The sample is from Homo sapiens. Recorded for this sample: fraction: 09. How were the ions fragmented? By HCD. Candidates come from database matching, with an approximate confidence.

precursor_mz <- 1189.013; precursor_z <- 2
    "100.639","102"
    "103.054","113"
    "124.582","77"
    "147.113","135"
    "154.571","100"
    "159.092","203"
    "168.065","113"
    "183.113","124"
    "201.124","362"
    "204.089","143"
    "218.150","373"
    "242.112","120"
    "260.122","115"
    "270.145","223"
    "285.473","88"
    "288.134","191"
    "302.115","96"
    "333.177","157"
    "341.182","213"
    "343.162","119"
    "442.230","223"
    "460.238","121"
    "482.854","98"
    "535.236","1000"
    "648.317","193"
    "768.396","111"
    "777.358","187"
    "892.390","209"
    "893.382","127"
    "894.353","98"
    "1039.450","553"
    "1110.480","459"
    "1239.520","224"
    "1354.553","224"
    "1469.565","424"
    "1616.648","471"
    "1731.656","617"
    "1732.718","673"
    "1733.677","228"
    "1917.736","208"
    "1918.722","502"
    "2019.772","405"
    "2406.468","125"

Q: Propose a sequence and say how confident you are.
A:
1. VTSATWDFDDEAFDEISDDAK 99%

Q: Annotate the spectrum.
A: y1 at 147.11; imm W at 159.09; b2-H2O at 183.11; b2 at 201.12; y2 at 218.15; internal-TSA-H2O at 242.11; internal-TSA at 260.12; b3-H2O at 270.15; internal-TW at 288.13; y3 at 333.18; b4-H2O at 341.18; b5-H2O at 442.23; b5 at 460.24; y5 at 535.24; y6 at 648.32; y7 at 777.36; y8 at 892.39; y9 at 1039.45; y10 at 1110.48; y11 at 1239.52; y12 at 1354.55; y13 at 1469.57; y14 at 1616.65; y15 at 1731.66; y16 at 1917.74

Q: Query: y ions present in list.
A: y1, y2, y3, y5, y6, y7, y8, y9, y10, y11, y12, y13, y14, y15 and y16.